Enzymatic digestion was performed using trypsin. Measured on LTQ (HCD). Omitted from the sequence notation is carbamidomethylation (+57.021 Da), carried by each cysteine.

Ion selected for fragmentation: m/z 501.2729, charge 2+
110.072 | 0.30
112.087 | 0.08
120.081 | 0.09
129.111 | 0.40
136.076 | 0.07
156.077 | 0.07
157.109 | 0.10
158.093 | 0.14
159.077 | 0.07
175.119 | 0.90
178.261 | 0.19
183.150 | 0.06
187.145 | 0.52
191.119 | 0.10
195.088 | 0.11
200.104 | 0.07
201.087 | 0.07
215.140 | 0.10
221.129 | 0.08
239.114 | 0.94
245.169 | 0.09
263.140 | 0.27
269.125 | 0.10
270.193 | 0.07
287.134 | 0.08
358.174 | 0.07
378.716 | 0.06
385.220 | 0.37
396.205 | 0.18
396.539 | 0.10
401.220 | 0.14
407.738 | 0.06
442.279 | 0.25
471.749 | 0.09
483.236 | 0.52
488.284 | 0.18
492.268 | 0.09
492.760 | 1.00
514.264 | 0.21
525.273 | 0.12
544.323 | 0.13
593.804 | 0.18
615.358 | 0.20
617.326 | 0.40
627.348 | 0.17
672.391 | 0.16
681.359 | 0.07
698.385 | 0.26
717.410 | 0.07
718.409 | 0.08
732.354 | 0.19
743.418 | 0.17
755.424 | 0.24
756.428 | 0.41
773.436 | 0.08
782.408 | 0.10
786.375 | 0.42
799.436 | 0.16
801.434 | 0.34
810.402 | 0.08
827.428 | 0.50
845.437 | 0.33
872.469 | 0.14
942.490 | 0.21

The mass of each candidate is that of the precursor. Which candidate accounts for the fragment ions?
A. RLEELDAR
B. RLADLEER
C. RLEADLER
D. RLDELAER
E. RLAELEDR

RLDELAER, choice D. How many b and y ions match? 5 for A, 6 for B, 6 for C, 11 for D and 5 for E.

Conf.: 99%
Peaks accounted for: {"112.087": "R-NH3 immonium", "157.109": "y1-H2O", "158.093": "y1-NH3", "175.119": "y1", "270.193": "b2", "287.134": "y2-NH3", "358.174": "y3-NH3", "385.220": "b3", "488.284": "y4", "492.268": "parent-H2O^2", "492.760": "parent-NH3^2", "514.264": "b4", "617.326": "y5", "627.348": "b5", "681.359": "b6-NH3", "698.385": "b6", "732.354": "y6", "799.436": "a7", "810.402": "b7-NH3", "827.428": "b7", "845.437": "y7"}